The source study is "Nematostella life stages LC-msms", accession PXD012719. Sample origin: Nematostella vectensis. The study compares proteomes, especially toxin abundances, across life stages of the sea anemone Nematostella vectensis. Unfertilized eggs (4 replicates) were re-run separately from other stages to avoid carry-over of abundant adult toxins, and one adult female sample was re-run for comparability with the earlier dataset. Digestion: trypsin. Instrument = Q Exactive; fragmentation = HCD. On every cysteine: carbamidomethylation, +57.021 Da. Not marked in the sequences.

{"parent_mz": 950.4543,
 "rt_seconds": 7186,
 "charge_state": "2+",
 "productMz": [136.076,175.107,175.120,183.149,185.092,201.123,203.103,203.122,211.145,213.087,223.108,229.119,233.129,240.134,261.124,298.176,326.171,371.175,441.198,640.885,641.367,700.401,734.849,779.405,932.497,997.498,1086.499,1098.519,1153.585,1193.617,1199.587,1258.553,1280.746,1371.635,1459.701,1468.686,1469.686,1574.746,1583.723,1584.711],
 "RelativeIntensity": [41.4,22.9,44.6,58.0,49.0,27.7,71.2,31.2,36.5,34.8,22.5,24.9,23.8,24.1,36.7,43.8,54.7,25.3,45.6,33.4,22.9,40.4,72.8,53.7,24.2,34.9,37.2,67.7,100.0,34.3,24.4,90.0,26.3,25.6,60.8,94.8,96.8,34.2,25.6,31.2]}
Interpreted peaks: 1086.499 -> y9 | 1199.587 -> y10 +L | 1459.701 -> y12 +PY | 1574.746 -> y13 +D | 213.087 -> b2 +DP | 326.171 -> b3 +I | 441.198 -> b4 +D | 201.123 -> y2-NH3 | 185.092 -> a2 | 298.176 -> a3 | 136.076 -> imm Y
Proposed peptides:
1. DPIDPYLFAYEETQAK [good]
Elemental formula: C88H126N18O29; Theoretical neutral mass: 1898.8938 Da; Bonds covered: 5 of 15; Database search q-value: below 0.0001; Protein match: ADP-ribosylation factor-binding protein GGA1 (NEMVEDRAFT_v1g240781, A7RUG6); Residues: 143-158; Order taken from the database: D1-P2, P5-Y6, F8-K16